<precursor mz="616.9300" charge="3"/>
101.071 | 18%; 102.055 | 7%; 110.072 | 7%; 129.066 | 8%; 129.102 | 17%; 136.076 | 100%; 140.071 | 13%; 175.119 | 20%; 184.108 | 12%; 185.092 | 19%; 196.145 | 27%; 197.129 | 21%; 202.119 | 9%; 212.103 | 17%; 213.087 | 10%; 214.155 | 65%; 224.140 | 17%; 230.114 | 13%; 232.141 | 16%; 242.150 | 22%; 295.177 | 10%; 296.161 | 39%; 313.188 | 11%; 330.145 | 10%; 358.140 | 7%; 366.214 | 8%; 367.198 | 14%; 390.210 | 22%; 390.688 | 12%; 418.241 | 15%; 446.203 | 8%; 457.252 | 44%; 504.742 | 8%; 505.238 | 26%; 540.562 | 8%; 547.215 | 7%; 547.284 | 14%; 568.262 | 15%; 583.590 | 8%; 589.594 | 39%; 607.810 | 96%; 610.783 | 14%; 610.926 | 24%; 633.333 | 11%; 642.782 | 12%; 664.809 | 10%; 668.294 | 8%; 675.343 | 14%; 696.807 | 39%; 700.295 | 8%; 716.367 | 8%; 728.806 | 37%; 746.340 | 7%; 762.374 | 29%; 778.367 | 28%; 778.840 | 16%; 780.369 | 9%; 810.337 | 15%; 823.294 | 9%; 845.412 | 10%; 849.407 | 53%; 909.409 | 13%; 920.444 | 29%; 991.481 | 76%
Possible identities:
1. QTYGDM[Oxidation]EVEM[Oxidation]KDTNR - high, 99%
Mods: oxidation on M6 and oxidation on M10
Calculated monoisotopic mass: 1847.7666 Da
Precursor error: +0.9 ppm
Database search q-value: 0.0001
Interpreted peaks: 175.119 -> y1; 390.210 -> y3; 505.238 -> y4; 633.333 -> y5; 780.369 -> y6; 390.688 -> y6^2; 909.409 -> y7; 504.742 -> y8^2; 642.782 -> y10^2; 700.295 -> y11^2; 728.806 -> y12^2; 810.337 -> y13^2; 540.562 -> y13^3; 230.114 -> b2; 716.367 -> y6-64; 845.412 -> y7-64; 446.203 -> y7-18^2; 610.783 -> y10-64^2; 668.294 -> y11-64^2; 696.807 -> y12-64^2; 212.103 -> b2-18; 213.087 -> b2-17; 547.215 -> b5-18; 823.294 -> b7-18; 101.071 -> a1; 202.119 -> a2; 610.926 -> p-18^3; 102.055 -> immonium E; 136.076 -> immonium Y
Probable co-eluting peptide: QIAASSQESVGR, charge 2, m/z 616.82; its peaks: 232.141 -> y2; 242.150 -> b2; 313.188 -> b3; 418.241 -> y4; 547.284 -> y5; 675.343 -> y6; 762.374 -> y7; 849.407 -> y8; 920.444 -> y9; 991.481 -> y10

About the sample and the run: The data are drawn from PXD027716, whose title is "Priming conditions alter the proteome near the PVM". Material from Mus musculus was analysed. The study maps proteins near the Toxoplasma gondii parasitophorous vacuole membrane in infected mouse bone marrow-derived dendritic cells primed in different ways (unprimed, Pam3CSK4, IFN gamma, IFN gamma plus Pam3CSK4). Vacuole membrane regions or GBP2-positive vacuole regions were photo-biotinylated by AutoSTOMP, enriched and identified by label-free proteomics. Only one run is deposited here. Recorded for this sample: strain: T. gondii ME49 expressing GFP and luciferase; material: bone marrow-derived dendritic cells; treatment: Toxoplasma gondii infection; time: 2 h post-infection. The protease here was trypsin. Instrument used: Q Exactive HF. Fragmentation used: HCD.